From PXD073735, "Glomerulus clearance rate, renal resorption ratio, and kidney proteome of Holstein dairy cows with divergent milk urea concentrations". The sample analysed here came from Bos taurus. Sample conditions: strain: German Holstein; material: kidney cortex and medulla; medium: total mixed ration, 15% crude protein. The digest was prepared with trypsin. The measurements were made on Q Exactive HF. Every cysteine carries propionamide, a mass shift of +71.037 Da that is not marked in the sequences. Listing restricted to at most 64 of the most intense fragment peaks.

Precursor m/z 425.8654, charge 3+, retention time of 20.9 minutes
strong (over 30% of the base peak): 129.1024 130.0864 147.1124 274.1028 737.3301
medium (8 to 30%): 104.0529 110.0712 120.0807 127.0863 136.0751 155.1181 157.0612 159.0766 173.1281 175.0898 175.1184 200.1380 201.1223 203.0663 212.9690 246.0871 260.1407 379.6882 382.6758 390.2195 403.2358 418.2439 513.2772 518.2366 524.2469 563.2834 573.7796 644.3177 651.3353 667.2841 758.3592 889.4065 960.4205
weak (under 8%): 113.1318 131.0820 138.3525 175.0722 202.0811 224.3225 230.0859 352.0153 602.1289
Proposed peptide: ISDAMNMGHTAK, probability 99%
Formula: C51H86N16O18S2
Monoisotopic mass: 1274.5747 Da
Mass error: -0.3 ppm
Intensity explained: 49%
Bonds covered: 7 of 11
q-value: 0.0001
Source protein: Ubiquinone biosynthesis protein COQ9, mitochondrial (COQ9, Q2NL34)
Location: 278-289
Taxon: Bos taurus
Interpreted peaks:
104.0529 imm M
110.0712 imm H
129.1024 y1-H2O
130.0864 y1-NH3
147.1124 y1
173.1281 a2
200.1380 y2-H2O
201.1223 b2
274.1028 int. SDA
379.6882 y7 2+
513.2772 y5
518.2366 b5
644.3177 y6
758.3592 y7
889.4065 y8
960.4205 y9